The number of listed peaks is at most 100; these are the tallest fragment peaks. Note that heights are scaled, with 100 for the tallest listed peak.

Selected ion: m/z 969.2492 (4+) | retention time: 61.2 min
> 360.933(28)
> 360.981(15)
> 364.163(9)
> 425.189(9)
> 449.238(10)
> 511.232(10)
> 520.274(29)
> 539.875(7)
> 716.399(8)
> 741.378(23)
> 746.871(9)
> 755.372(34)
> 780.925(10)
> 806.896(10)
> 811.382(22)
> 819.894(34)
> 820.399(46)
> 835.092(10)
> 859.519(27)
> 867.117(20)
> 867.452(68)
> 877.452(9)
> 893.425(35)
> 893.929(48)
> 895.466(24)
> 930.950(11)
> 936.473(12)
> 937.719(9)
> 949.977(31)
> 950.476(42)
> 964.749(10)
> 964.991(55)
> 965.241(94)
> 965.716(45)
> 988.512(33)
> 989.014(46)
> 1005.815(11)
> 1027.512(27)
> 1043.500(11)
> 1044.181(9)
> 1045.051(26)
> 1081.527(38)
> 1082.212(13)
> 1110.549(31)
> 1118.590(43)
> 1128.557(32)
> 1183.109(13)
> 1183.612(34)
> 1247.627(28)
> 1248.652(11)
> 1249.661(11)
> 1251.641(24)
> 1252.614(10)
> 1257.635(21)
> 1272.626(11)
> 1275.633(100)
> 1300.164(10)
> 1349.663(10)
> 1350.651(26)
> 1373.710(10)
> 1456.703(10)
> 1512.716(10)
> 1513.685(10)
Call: ELESSRPVETFPHEFLWTEEVNSRDLLIASQSK
P(correct): 0.90
Not ruled out: none
Molecular formula: C172H265N45O57 | Monoisotopic mass: 3872.9221 Da | Mass error: +11.8 ppm | Intensity explained: 71% | Bonds covered: 13 of 32 | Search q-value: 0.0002
Annotated peaks:
internal-PHE	364.163
y4	449.238
internal-FPHE	511.232
y5	520.274
b13-NH3(2+)	746.871
b13(2+)	755.372
b14-NH3(2+)	811.382
b14(2+)	819.894
b14(2+) M+1	820.399
y8	859.519
y22(3+)	867.117
b15(2+)	893.425
b15(2+) M+1	893.929
y16(2+)	895.466
b16(2+)	949.977
b16(2+) M+1	950.476
prec-H2O(4+)	964.749
prec-NH3(4+)	964.991
prec-NH3(4+) M+1	965.241
y17(2+)	988.512
y17(2+) M+1	989.014
b25(3+)	1005.815
b9	1027.512
b26(3+)	1043.500
y18(2+)	1045.051
b10-H2O	1110.549
y19(2+)	1118.590
b10	1128.557
y20(2+)	1183.109
y20(2+) M+1	1183.612
a11	1247.627
y21(2+)	1251.641
b11-H2O	1257.635
b11	1275.633
y22(2+)	1300.164
y23(2+)	1373.710

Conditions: The sample was sourced from Dictyostelium discoideum. Peptides were generated by digestion with trypsin. Instrument: Q Exactive (fragmentation by HCD).